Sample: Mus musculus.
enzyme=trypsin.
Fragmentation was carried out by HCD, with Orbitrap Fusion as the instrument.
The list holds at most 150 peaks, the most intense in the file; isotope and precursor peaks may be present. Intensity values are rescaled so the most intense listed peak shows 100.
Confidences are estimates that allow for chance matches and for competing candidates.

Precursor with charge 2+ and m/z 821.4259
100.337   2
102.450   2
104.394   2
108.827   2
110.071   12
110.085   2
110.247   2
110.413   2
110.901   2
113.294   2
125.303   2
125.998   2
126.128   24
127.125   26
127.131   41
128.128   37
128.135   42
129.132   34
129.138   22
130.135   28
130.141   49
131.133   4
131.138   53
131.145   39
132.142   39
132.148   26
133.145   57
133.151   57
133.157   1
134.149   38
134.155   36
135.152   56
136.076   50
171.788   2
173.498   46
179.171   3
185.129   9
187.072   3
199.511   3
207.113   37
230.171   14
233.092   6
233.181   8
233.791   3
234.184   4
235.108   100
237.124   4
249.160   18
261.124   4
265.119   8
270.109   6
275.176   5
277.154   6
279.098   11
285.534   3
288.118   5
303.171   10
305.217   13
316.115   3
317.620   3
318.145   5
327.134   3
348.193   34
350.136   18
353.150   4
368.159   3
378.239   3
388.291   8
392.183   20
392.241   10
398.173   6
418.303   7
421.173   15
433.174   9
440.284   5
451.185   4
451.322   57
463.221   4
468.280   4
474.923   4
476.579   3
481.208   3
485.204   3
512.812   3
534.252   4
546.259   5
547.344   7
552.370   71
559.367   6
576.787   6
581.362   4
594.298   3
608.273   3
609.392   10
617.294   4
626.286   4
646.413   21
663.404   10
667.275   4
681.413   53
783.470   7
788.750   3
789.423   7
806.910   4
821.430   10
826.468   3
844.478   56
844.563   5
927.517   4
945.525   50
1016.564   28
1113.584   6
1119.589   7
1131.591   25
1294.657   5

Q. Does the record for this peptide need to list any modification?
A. Yes. What should be reported: a TMTpro tag on K11.

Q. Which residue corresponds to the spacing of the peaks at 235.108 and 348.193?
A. Delta = 113.085; match: leucine or isoleucine (L/I) (residue mass 113.084).

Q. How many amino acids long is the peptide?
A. It has 11 residues.

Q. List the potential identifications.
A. YALYDATYETK[TMTpro], firm, 99%

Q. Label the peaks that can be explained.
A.
451.322,y1 +K[TMTpro]
552.370,y2 +T
681.413,y3 +E
844.478,y4 +Y
945.525,y5 +T
1016.564,y6 +A
1131.591,y7 +D
1294.657,y8 +Y
235.108,b2 +YA
348.193,b3 +L
626.286,b5 +YD
663.404,y3-H2O
826.468,y4-H2O
927.517,y5-H2O
1113.584,y7-H2O
608.273,b5-H2O
207.113,a2
185.129,int(AL)
187.072,int(DA)
237.124,int(TY-CO)
249.160,int(LY-CO)
265.119,int(TY)
270.109,int(DAT-H2O)
277.154,int(LY)
279.098,int(YD)
288.118,int(DAT)
350.136,int(YDA)
392.183,int(LYD)
451.185,int(YDAT)
463.221,int(ALYD)
136.076,Imm-Y
305.217,intact tag
126.128,reporter
127.125,reporter
127.131,reporter
128.128,reporter
128.135,reporter
129.132,reporter
129.138,reporter
130.135,reporter
130.141,reporter
131.133,reporter
131.138,reporter
131.145,reporter
132.142,reporter
132.148,reporter
133.145,reporter
133.151,reporter
133.157,reporter
134.149,reporter
134.155,reporter
135.152,reporter

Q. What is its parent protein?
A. Cofilin-1 (Cfl1, P18760), residues 82 to 92 (other genes whose proteins hold it: 1).

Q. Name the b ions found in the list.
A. b2, b3 and b5.